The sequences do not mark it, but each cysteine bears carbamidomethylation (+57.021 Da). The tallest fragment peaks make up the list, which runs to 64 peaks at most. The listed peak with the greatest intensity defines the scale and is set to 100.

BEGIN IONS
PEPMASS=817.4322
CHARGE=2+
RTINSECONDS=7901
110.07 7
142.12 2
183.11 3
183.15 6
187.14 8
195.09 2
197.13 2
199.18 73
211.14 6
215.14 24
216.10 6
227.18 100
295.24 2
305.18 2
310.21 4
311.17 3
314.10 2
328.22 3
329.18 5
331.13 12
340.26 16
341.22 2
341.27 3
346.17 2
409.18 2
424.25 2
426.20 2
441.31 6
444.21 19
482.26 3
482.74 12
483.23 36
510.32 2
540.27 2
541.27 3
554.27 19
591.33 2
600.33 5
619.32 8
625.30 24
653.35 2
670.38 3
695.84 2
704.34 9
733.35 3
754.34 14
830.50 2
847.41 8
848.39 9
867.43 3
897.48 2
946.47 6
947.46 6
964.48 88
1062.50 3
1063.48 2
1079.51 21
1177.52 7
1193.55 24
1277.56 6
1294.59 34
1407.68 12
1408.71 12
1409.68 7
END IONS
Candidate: LLLTNDPLEAAHGGNV
Match probability: 99%
Other possibilities: none
PTMs: none
Theoretical neutral mass: 1632.8471 Da
Intensity explained: 88%
Cleavages seen: 11 of 15
Source protein: Ornithine transcarbamylase, mitochondrial (OTC, P00480)
Residues: 244-259
Order not fixed by the main ion series: G13-V16
What each peak is: 110.07 [immonium H], 183.15 [PL-CO internal], 187.14 [LT-CO internal], 195.09 [HG internal], 197.13 [LT-H2O internal], 199.18 [a2], 211.14 [PL internal], 215.14 [LT internal], 216.10 [TN internal], 227.18 [b2], 310.21 [LLT-H2O internal], 311.17 [LTN-H2O internal], 328.22 [LLT internal], 329.18 [LTN internal], 331.13 [TND internal], 340.26 [b3], 346.17 [y4], 409.18 [EAAH internal], 441.31 [b4], 444.21 [LTND internal], 482.26 [PLEAA internal], 482.74 [y10^2], 483.23 [y5], 540.27 [y11^2], 554.27 [y6], 619.32 [PLEAAH internal], 625.30 [y7], 653.35 [b6-NH3], 670.38 [b6], 695.84 [y14-NH3^2], 704.34 [y14^2], 754.34 [y8], 867.43 [y9], 946.47 [y10-H2O], 947.46 [y10-NH3], 964.48 [y10], 1062.50 [y11-NH3], 1079.51 [y11], 1193.55 [y12], 1277.56 [y13-NH3], 1294.59 [y13], 1407.68 [y14]

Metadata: Sample source (organism): Homo sapiens. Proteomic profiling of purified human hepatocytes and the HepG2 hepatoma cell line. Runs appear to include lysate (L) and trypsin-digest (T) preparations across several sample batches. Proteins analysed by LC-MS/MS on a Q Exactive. Experimental condition: method: Q Exactive, LC-MS/MS. Precursor fragmentation: HCD.